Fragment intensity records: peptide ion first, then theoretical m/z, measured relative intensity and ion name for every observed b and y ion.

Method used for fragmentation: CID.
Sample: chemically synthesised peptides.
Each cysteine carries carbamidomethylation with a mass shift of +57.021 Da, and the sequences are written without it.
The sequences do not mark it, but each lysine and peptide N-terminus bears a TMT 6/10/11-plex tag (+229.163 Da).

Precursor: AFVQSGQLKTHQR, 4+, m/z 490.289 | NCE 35
175.119 [0.041] "y1"
220.622 [0.010] "y3^2"
271.146 [0.021] "y4^2"
301.207 [0.021] "b1"
303.178 [0.062] "y2"
380.566 [0.021] "y7^3"
399.574 [0.124] "y8^3"
428.584 [0.134] "y9^3"
440.236 [0.082] "y3"
448.276 [0.381] "b2"
449.775 [0.227] "y5^2"
471.270 [0.186] "y10^3"
504.293 [0.041] "y11^3"
506.317 [0.227] "y6^2"
541.284 [0.062] "y4"
547.344 [0.464] "b3"
552.659 [0.113] "b11^3"
553.316 [0.010] "y12^3"
570.346 [0.546] "y7^2"
595.346 [0.124] "b12^3"
598.857 [0.247] "y8^2"
642.373 [1.000] "y9^2"
675.403 [0.113] "b4"
706.402 [0.175] "y10^2"
759.956 [0.021] "b10^2"
762.435 [0.021] "b5"
819.456 [0.010] "b6"

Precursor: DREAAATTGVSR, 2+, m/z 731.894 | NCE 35
262.151 [0.010] "y2"
345.197 [0.170] "b1"
346.190 [0.020] "y7^2"
417.227 [0.010] "y9^2"
418.241 [0.010] "y4"
422.230 [0.010] "b6^2"
481.749 [0.010] "y10^2"
501.298 [0.080] "b2"
519.289 [0.050] "y5"
523.277 [0.020] "b8^2"
551.788 [0.150] "b9^2"
559.799 [1.000] "y11^2"
601.322 [0.120] "b10^2"
620.336 [0.040] "y6"
630.341 [0.090] "b3"
644.838 [0.130] "b11^2"
691.373 [0.150] "y7"
701.378 [0.600] "b4"
762.410 [0.040] "y8"
772.415 [0.050] "b5"
833.448 [0.150] "y9"
843.452 [0.040] "b6"
944.500 [0.100] "b7"
962.490 [0.170] "y10"
1102.569 [0.040] "b9"
1118.591 [0.040] "y11"
1201.637 [0.030] "b10"
1288.669 [0.070] "b11"

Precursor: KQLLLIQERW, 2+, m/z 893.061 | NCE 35
361.198 [0.300] "y2"
490.241 [0.080] "y3"
527.873 [0.880] "b5^2"
535.821 [0.020] "y8^2"
584.415 [0.360] "b6^2"
587.428 [0.550] "b1"
599.851 [0.100] "y9^2"
618.299 [0.330] "y4"
648.444 [0.330] "b7^2"
712.966 [0.680] "b8^2"
715.487 [0.500] "b2"
731.383 [0.510] "y5"
791.016 [0.920] "b9^2"
828.571 [0.700] "b3"
844.468 [0.510] "y6"
941.655 [1.000] "b4"
957.552 [0.320] "y7"
1054.739 [0.980] "b5"
1070.636 [0.320] "y8"
1167.823 [0.710] "b6"
1198.694 [0.620] "y9"
1295.881 [0.270] "b7"
1424.924 [0.500] "b8"

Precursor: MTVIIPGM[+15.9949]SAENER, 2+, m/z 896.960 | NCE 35
361.211 [0.100] "b1"
418.204 [0.090] "y3"
462.258 [0.140] "b2"
547.247 [0.010] "y4"
560.259 [0.040] "y10^2"
561.327 [0.280] "b3"
618.284 [0.020] "y5"
674.411 [0.560] "b4"
705.316 [0.040] "y6"
716.859 [0.010] "y13^2"
787.495 [1.000] "b5"
852.352 [0.260] "y7"
884.548 [0.010] "b6"
909.373 [0.010] "y8"
941.569 [0.030] "b7"
1006.426 [0.640] "y9"
1088.604 [0.020] "b8"
1119.510 [0.180] "y10"
1175.637 [0.010] "b9"
1232.594 [0.180] "y11"
1246.674 [0.010] "b10"
1331.662 [0.070] "y12"
1375.716 [0.030] "b11"
1432.710 [0.090] "y13"
1618.802 [0.040] "b13"

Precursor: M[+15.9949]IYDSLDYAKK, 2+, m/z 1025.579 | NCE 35
376.276 [0.070] "y1"
377.206 [0.040] "b1"
490.290 [0.030] "b2"
541.834 [0.010] "y5^2"
641.892 [0.260] "y7^2"
653.353 [0.030] "b3"
699.406 [0.020] "y8^2"
733.534 [0.120] "y2"
768.380 [0.340] "b4"
780.937 [0.030] "y9^2"
804.571 [0.100] "y3"
837.479 [0.130] "y10^2"
855.412 [0.020] "b5"
967.634 [1.000] "y4"
968.496 [0.310] "b6"
1082.661 [0.140] "y5"
1083.523 [0.500] "b7"
1195.745 [0.040] "y6"
1246.586 [0.040] "b8"
1282.777 [0.770] "y7"
1317.623 [0.040] "b9"
1397.804 [0.090] "y8"
1560.867 [0.100] "y9"
1673.951 [0.070] "y10"
1674.881 [0.080] "b10"

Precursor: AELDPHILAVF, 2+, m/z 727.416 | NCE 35
301.207 [0.010] "b1"
446.740 [0.150] "b6^2"
449.276 [0.020] "y4"
503.282 [0.210] "b7^2"
559.824 [0.160] "b8^2"
562.360 [0.040] "y5"
595.343 [0.560] "b9^2"
644.877 [0.750] "b10^2"
658.361 [1.000] "b4"
699.419 [0.190] "y6"
755.414 [0.010] "b5"
796.472 [0.380] "y7"
892.473 [0.030] "b6"
1005.557 [0.040] "b7"

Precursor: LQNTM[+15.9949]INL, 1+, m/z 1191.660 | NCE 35
343.254 [0.020] "b1"
359.229 [0.020] "y3"
471.313 [0.130] "b2"
506.264 [0.030] "y4"
585.356 [0.160] "b3"
686.403 [0.300] "b4"
721.355 [0.020] "y6"
833.439 [1.000] "b5"
849.413 [0.040] "y7"
946.523 [0.700] "b6"
1060.566 [0.860] "b7"

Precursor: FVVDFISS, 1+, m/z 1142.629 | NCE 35
377.239 [0.080] "b1"
476.307 [0.150] "b2"
575.375 [0.150] "b3"
690.402 [0.890] "b4"
837.471 [0.810] "b5"
950.555 [1.000] "b6"
1037.587 [0.400] "b7"